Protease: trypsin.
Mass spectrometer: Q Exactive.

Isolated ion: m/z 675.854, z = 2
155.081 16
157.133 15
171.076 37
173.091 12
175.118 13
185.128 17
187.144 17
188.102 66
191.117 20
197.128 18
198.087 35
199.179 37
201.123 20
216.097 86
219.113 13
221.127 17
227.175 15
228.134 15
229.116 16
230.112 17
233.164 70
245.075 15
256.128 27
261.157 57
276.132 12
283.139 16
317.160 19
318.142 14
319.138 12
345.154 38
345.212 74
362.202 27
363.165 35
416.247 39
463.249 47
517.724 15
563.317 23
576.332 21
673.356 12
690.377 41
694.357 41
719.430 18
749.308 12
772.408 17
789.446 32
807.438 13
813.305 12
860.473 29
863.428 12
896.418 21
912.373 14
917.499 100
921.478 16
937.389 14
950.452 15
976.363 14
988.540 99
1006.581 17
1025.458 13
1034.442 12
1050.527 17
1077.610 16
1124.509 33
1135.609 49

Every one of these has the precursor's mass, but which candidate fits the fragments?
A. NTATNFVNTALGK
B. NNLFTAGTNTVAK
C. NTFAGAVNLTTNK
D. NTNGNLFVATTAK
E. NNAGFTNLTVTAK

Candidate C, NTFAGAVNLTTNK.

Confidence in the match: 0.99
Marked peaks:
917.50 → y_9
988.54 → y_10
216.10 → b_2
188.10 → a_2
261.16 → y_2
1135.61 → y_11
463.25 → y_4
690.38 → y_6
345.15 → b_3-H2O
198.09 → b_2-H2O
363.17 → b_3
789.45 → y_7
860.47 → y_8
362.20 → y_3
576.33 → y_5
191.12 → int FA-CO
228.13 → int NL
219.11 → int FA
276.13 → int FAG
673.36 → y_6-NH3